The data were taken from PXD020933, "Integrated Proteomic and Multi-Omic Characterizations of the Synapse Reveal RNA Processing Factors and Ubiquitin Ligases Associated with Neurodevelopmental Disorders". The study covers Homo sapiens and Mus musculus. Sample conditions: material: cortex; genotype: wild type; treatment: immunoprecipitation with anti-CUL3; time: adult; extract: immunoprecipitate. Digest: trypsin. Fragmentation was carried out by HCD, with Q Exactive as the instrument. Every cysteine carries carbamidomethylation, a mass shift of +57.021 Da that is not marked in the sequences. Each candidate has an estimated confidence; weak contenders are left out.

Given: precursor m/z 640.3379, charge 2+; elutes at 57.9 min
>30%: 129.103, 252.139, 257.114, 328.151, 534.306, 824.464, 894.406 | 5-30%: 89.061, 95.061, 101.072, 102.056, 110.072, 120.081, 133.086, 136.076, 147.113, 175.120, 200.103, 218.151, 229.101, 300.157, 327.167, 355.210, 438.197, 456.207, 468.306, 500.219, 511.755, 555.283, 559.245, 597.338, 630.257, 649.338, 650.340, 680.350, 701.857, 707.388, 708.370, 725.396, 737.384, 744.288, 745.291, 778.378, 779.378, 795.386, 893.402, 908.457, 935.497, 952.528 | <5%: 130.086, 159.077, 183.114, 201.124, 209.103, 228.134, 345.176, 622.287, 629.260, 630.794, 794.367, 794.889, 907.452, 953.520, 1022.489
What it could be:
1. [Formyl]-LDAQVQELHAK (fairly high, 90%)
Mods: formylation on the N-terminus | Elemental formula: C55H90N16O19 | Calculated monoisotopic mass: 1278.6568 Da | Precursor error: +3.5 ppm | Intensity explained: 50% | Bonds covered: 8 of 10 | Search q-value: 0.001 | Observed mass: 1278.661 Da
Assignments: 101.072 = Q immonium, 102.056 = E immonium, 110.072 = H immonium, 129.103 = y1-H2O, 130.086 = y1-NH3, 147.113 = y1, 201.124 = y2-NH3, 218.151 = y2, 257.114 = b2, 300.157 = a3, 328.151 = b3, 355.210 = y3, 438.197 = b4-H2O, 456.207 = b4, 555.283 = b5, 597.338 = y5, 707.388 = y6-H2O, 708.370 = y6-NH3, 725.396 = y6, 794.367 = b7-H2O, 824.464 = y7, 907.452 = b8-H2O, 935.497 = y8-NH3, 952.528 = y8